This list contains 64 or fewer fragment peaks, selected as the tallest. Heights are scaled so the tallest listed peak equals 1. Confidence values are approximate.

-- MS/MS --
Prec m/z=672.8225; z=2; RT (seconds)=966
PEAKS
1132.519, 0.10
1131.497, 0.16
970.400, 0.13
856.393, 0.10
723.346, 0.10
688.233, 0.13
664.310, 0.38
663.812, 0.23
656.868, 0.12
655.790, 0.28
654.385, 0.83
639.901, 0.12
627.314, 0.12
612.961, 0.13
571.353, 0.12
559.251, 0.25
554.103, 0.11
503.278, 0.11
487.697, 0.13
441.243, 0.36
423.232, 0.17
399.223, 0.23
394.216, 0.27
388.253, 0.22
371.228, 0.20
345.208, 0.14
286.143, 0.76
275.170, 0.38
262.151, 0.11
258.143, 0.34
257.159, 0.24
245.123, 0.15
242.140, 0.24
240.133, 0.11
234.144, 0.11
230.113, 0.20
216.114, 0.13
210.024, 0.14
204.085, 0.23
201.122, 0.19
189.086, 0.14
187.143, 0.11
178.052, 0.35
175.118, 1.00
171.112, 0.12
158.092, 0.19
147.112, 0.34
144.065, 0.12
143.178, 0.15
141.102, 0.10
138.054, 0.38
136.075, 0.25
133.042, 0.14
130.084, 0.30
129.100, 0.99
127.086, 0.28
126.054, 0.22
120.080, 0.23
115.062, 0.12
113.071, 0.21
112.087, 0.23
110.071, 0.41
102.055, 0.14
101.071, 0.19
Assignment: (cam)-RSTSSFSC(cam)LSR (80%)
Measured neutral mass: 1343.630 Da
Peak assignments:
112.09,immonium R-NH3
120.08,immonium F
133.04,immonium C(cam)
158.09,y1-NH3
175.12,y1
245.12,y2-NH3
262.15,y2
559.25,b5-NH3
663.81,prec-H2O++
664.31,prec-NH3++
723.35,b6
856.39,y7
970.40,b8
1131.50,y10

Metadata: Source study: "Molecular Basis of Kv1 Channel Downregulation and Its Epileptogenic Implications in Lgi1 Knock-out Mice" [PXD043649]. The material is from Mus musculus. Sample conditions: extract: anti-Kv1.2 immunoprecipitate (CHAPS-solubilised). The digestion used trypsin. The instrument used was Q Exactive.